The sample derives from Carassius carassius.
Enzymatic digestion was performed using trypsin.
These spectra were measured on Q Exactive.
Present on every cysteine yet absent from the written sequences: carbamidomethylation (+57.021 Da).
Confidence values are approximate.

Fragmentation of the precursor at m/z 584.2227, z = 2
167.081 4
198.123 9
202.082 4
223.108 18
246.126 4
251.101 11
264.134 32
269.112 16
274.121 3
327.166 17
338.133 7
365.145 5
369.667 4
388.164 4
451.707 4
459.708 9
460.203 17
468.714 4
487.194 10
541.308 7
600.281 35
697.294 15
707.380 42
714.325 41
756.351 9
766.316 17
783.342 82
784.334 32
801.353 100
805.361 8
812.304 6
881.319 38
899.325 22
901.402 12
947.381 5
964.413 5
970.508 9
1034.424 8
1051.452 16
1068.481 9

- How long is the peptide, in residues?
  9 residues long.

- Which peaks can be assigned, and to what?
  198.123 b2-H3PO4, 202.082 int(NS), 246.126 int(CL-CO), 251.101 y2-H2O, 269.112 y2, 274.121 int(CL), 327.166 b3-H3PO4, 338.133 y3-H2O, 365.145 int(NSY), 388.164 int(CLN), 487.194 b4-H3PO4, 600.281 b5-H3PO4, 714.325 b6-H3PO4, 801.353 b7-H3PO4, 812.304 b6, 881.319 b7-H2O, 899.325 b7, 964.413 b8-H3PO4

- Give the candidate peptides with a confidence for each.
  S[Phospho]KECLNSYS - 99%

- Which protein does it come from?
  Glycoprotein M6Bb isoform X1 (gpm6bb, A0A6P6Q070, Carassius auratus), residues 275 to 283.

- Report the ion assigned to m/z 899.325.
  m/z 899.325 is identified as b7, representing the first 7 residues (SKECLNS), charge 1+.

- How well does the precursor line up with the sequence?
  Computed m/z 584.2230, giving -0.6 ppm error.